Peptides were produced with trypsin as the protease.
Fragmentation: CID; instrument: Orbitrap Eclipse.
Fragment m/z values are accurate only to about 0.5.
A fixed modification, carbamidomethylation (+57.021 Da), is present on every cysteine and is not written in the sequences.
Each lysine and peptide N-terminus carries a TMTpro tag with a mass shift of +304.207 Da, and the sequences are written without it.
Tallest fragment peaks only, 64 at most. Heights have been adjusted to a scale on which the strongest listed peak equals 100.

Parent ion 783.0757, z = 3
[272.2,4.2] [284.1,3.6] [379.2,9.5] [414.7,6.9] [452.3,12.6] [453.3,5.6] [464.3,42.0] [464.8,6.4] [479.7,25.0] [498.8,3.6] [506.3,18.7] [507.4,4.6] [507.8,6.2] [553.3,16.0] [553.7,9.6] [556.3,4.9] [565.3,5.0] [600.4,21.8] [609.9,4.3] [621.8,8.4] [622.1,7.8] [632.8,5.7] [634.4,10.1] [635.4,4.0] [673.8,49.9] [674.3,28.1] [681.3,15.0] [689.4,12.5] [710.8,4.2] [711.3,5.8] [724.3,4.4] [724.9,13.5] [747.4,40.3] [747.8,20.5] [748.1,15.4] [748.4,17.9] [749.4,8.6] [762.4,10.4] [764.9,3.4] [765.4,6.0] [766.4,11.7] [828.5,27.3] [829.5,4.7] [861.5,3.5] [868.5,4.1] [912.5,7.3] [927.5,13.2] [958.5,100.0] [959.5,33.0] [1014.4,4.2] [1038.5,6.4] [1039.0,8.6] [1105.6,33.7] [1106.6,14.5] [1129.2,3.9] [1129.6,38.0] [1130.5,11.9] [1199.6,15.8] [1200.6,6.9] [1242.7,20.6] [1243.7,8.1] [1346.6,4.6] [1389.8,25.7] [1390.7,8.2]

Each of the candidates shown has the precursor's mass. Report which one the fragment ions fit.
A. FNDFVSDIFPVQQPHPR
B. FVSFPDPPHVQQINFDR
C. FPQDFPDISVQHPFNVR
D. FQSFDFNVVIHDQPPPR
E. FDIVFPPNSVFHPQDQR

FNDFVSDIFPVQQPHPR, labeled A. Matched b and y ions per candidate: 20 for A, 1 for B, 3 for C, 4 for D and 4 for E.

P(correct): 99%
Peak annotations: 958.5 -> y8; 464.3 -> b5²⁺; 1129.6 -> b7; 1105.6 -> y9; 959.5 -> y8 13C; 828.5 -> b4; 1389.8 -> b9; 479.7 -> y8²⁺; 1242.7 -> b8; 506.3 -> y4; 553.3 -> y9²⁺; 681.3 -> b3; 1106.6 -> y9 13C; 927.5 -> b5; 452.3 -> b1; 1130.5 -> b7 13C; 762.4 -> y6; 634.4 -> y5; 621.8 -> b8²⁺; 1390.7 -> b9 13C; 1243.7 -> b8 13C; 912.5 -> b13-H2O²⁺; 414.7 -> b4²⁺; 1038.5 -> b15²⁺; 829.5 -> b4 13C; 507.4 -> y4 13C; 609.9 -> y10²⁺; 272.2 -> y2; 710.8 -> y12²⁺; 1014.4 -> b6; 635.4 -> y5 13C; 861.5 -> y7